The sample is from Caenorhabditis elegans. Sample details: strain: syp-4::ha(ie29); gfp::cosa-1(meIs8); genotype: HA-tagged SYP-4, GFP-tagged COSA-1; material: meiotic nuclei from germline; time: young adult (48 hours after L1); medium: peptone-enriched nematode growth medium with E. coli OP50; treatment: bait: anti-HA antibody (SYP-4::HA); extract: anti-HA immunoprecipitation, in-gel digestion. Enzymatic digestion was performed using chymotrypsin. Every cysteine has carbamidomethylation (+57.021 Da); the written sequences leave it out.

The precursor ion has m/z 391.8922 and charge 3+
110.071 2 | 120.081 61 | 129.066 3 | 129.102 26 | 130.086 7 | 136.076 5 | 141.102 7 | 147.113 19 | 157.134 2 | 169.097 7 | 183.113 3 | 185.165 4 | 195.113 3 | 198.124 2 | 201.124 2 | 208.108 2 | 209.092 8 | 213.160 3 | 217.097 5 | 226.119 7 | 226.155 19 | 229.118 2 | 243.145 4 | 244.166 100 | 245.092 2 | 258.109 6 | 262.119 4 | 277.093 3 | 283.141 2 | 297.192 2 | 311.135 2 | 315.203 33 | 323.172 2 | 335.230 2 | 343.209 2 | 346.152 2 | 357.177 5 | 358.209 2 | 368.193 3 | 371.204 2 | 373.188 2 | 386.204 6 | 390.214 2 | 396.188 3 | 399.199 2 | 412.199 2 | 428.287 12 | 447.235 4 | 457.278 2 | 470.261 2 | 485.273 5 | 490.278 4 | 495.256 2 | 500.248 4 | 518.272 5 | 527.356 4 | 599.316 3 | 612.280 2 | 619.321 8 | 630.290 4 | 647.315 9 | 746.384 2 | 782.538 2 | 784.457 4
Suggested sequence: FNKGAEVIAPK
Estimated confidence: 0.99
PTMs: none; Molecular formula: C54H88N14O15; Theoretical neutral mass: 1172.6554 Da; Precursor mass error: -0.5 ppm; Explained intensity: 82%; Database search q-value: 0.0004; From protein: Glutamate dehydrogenase (gdh-1, Q23621); Protein positions: 51-61
What each peak is: y(2) 244.166, imm F 120.081, y(3) 315.203, y(1)-H2O 129.102, y(2)-H2O 226.155, y(1) 147.113, y(4) 428.287, b(6) 647.315, a(6) 619.321, y(1)-NH3 130.086, internal AP 169.097, internal AP-CO 141.102, internal KGAE 386.204, internal GAE 258.109, b(5) 518.272, internal GAEV 357.177, a(5) 490.278, b(4) 447.235, y(8) 784.457, b(2) 262.119, y(5) 527.356, internal NK 243.145, internal VI-CO 185.165, b(6)-NH3 630.290, internal VI 213.160, internal GA 129.066, internal EV-CO 201.124, b(3)-NH3 373.188, b(7) 746.384, y(3)-H2O 297.192, internal NKGA 371.204, b(2)-NH3 245.092, internal EV 229.118, b(3) 390.214